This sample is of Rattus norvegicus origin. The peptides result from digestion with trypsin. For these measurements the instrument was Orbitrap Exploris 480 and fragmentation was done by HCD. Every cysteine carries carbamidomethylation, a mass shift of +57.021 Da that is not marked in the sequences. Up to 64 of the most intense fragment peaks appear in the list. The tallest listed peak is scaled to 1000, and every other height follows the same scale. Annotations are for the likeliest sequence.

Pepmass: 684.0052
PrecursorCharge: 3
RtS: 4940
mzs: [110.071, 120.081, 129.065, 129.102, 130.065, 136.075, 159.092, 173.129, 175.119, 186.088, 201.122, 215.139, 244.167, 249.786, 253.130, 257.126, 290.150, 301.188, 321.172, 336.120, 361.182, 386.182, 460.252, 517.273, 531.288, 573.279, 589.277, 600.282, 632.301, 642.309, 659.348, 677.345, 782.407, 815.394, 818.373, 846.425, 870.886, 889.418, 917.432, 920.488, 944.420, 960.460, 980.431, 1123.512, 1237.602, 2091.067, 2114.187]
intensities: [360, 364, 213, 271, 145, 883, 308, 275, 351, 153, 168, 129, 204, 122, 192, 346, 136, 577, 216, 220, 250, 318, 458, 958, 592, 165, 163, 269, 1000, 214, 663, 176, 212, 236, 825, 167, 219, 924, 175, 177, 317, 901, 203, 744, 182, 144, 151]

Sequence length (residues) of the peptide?
It contains 20 residues.

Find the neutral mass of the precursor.
Neutral mass: 2048.994 Da; formula: (m/z − 1.00728) × 3.

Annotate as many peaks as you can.
* 175.12 = y1
* 290.15 = y2
* 460.25 = y4
* 517.27 = y5
* 632.30 = y6
* 818.37 = y7
* 889.42 = y8
* 960.46 = y9
* 1123.51 = y10
* 129.07 = b2
* 257.13 = b3
* 186.09 = GQ internal
* 136.08 = Imm-Y
* 159.09 = Imm-W

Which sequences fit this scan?
1) GAQIASTGQLYAAWN[Deamidated]GGLDR - 0.99

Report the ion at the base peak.
The signal at m/z 632.301 is annotated y6: the last 6 residues (NGGLDR), charge 1+.

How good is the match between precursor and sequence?
Taking 684.0045 as the calculated m/z, the error equals +1.1 ppm.